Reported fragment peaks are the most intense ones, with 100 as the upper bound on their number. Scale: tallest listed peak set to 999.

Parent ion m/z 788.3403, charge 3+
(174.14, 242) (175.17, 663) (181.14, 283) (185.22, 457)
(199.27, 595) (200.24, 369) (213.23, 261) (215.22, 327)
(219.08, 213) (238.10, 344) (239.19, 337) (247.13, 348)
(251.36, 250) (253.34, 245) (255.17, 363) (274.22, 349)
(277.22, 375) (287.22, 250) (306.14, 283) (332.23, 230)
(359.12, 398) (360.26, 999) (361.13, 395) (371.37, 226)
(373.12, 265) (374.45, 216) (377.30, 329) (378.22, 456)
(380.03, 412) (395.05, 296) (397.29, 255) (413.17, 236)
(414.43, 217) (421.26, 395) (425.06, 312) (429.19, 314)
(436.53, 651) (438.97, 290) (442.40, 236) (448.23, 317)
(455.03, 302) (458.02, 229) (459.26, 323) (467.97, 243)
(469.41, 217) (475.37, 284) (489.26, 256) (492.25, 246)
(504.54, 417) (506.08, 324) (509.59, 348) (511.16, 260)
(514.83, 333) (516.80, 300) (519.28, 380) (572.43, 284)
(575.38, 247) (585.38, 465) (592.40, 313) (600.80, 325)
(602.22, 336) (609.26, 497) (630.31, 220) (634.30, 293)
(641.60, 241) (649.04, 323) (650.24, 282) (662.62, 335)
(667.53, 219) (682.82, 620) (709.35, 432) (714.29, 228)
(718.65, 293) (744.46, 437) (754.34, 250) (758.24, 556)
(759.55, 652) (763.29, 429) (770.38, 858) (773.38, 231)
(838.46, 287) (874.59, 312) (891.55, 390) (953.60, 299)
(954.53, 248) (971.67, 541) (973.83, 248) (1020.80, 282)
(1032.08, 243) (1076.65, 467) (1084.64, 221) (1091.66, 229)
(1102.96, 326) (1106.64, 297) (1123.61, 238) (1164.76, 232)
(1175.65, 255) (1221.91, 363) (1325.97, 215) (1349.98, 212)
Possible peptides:
* YTLVDPQGNFGSMDGDM[Oxidation]AAAMR (0.85)
* YTLVDPQGNFGSM[Oxidation]DGDMAAAMR (0.10)
Mods: oxidation on M17; Elemental formula: C98H151N27O35S3; Mass error: -1.6 ppm; Bond coverage: 11 of 21; Taxon: Deinococcus radiodurans; Order not fixed by the main ion series: Y1-L3, V4-D5, P6-G8, N9-S12, G15-M17
Peak identities for the first candidate: 175.17 y1, 378.22 b3, 763.29 b14++, 359.12 y3-H2O, 519.28 y5, 377.30 y3, 448.23 y4, 592.40 b5, 874.59 b8, 953.60 y9, 838.46 y8, 306.14 y2, 754.34 b14-H2O++, 1091.66 y21-H2O++, 1084.64 y10

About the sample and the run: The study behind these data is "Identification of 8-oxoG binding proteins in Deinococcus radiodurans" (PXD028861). Material from Deinococcus radiodurans R1 = ATCC 13939 = DSM 20539 was analysed. Experimental condition: strain: R1 (ATCC 13939); material: whole-cell lysate; genotype: wild type; treatment: 8-oxoG-modified RNA bait; medium: TGY; time: harvested at OD600 0.8; extract: RNA affinity pull-down eluate. The proteins were cleaved with trypsin. Acquired with HCD fragmentation. Fragments were measured at unit resolution, so match them within 0.5 m/z.